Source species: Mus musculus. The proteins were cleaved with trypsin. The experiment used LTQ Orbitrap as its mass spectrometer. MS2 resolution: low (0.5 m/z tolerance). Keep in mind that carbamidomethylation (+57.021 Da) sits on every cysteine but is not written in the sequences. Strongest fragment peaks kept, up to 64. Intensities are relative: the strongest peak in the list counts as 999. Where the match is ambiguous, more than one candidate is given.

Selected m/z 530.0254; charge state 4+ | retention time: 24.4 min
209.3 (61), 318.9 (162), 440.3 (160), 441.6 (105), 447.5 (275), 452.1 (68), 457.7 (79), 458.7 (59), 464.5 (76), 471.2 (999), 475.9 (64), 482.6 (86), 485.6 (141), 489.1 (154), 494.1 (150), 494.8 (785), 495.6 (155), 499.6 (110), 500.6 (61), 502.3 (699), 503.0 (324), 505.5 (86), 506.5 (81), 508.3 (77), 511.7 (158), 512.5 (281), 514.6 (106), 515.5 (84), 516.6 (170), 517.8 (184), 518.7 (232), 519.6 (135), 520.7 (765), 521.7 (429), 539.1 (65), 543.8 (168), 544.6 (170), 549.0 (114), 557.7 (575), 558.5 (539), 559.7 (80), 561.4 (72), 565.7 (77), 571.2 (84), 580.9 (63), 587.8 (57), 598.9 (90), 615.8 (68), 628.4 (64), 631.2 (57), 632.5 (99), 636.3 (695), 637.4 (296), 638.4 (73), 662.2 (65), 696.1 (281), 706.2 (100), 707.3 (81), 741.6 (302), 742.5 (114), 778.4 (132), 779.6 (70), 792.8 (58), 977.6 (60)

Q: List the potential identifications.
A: HASSGSTVHIHPQAAPVVCR[Label:13C(6)]
Chance of being right: 99%
Competing matches: -

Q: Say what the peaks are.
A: b14^3 471.2, b15^3 494.8, y9^2 502.3, y5 636.3, b11^2 557.7, b15^2 741.6, y5+i 637.4, y12^2 696.1, b13^3 447.5, y5^2 318.9, y3 or b5 440.3, y7 778.4, b11-H2O^2 549.0, b14^2 706.2, y10^2 571.2, y12^3 464.5, y7+i 779.6, b7 628.4, b2 209.3, b10 977.6

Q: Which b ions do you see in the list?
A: b2, b7, b10, b11, b13, b14 and b15.